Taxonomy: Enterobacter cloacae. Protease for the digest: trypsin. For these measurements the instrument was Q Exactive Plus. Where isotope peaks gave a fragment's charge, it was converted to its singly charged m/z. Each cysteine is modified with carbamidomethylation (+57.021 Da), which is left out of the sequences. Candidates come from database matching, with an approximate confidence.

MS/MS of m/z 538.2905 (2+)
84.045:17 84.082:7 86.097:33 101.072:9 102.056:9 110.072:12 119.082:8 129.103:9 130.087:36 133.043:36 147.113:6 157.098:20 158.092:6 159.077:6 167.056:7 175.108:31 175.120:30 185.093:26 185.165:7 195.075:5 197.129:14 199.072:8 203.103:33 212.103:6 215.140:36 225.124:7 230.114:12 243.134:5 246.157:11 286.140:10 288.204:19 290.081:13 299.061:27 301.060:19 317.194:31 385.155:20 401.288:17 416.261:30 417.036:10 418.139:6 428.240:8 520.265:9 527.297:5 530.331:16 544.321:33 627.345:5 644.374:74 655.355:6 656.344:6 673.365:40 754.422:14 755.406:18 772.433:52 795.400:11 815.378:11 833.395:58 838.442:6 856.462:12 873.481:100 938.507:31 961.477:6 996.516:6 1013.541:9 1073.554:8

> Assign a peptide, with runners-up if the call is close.
TTTQNEILR - confident

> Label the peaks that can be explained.
m/z 175.12: y1
m/z 288.20: y2
m/z 401.29: y3
m/z 530.33: y4
m/z 644.37: y5
m/z 772.43: y6
m/z 873.48: y7
m/z 203.10: b2
m/z 158.09: y1-NH3
m/z 627.35: y5-NH3
m/z 754.42: y6-H2O
m/z 755.41: y6-NH3
m/z 856.46: y7-NH3
m/z 428.24: y7-H2O(2+)
m/z 185.09: b2-H2O
m/z 286.14: b3-H2O
m/z 175.11: a2
m/z 212.10: internal TQ-H2O
m/z 215.14: internal EI-CO
m/z 225.12: internal EI-H2O
m/z 230.11: internal TQ
m/z 243.13: internal EI
m/z 84.05: imm(E-H2O)
m/z 86.10: imm(L/I)
m/z 101.07: imm(Q)
m/z 102.06: imm(E)